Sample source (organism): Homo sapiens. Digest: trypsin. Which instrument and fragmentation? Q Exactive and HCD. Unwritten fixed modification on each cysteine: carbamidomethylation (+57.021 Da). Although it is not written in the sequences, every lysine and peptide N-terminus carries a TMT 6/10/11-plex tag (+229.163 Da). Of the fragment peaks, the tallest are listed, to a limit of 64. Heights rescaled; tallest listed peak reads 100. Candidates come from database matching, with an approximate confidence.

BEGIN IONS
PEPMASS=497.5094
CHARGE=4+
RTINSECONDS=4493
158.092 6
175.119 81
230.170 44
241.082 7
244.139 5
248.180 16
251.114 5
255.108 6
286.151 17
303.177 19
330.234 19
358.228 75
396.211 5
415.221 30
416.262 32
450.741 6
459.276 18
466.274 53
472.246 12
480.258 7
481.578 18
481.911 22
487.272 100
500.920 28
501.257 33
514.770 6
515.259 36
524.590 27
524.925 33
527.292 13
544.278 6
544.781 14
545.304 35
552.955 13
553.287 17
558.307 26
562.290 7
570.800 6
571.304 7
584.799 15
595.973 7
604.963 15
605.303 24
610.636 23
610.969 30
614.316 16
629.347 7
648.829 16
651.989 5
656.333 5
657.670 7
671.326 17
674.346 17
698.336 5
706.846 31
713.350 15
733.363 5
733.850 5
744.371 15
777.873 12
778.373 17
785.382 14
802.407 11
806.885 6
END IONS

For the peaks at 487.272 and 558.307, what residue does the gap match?
The gap is 71.035, which matches alanine (A), residue mass 71.037.

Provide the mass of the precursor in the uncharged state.
1986.008 Da, which is the difference m/z − 1.00728 multiplied by 4.

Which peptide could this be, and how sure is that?
QEAADRERQEELQR, firm, 99%

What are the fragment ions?
158.092	y(1)-NH3
175.119	y(1)
230.170	cleaved tag
286.151	y(2)-NH3
303.177	y(2)
330.234	a(1)
358.228	b(1)
415.221	y(9)+++
416.262	y(3)
450.741	b(6)++
459.276	a(2)
481.578	b(10)+++
481.911	b(10)+++ isotope
487.272	b(2)
500.920	y(12)+++
501.257	y(12)+++ isotope
515.259	b(7)++
524.590	b(11)+++
524.925	b(11)+++ isotope
527.292	y(4)-H2O
544.278	y(8)++
545.304	y(4)
558.307	b(3)
562.290	b(12)+++
584.799	b(8)-NH3++
629.347	b(4)
648.829	b(9)-NH3++
656.333	y(5)-H2O
671.326	y(10)-NH3++
674.346	y(5)
706.846	y(11)-NH3++
713.350	b(10)-NH3++
744.371	b(5)
777.873	b(11)-NH3++
778.373	b(11)-NH3++ isotope
785.382	y(6)-NH3
802.407	y(6)
806.885	y(13)-NH3++

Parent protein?
Protein Hook homolog 2 (HOOK2, Q96ED9), residues 474 to 487.

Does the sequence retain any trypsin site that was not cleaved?
2 in total, after R6 and R8.

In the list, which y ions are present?
y1, y2, y3, y4, y5, y6, y8, y9 and y12.

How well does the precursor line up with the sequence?
Since the calculated m/z is 497.5093, the error works out to +0.2 ppm.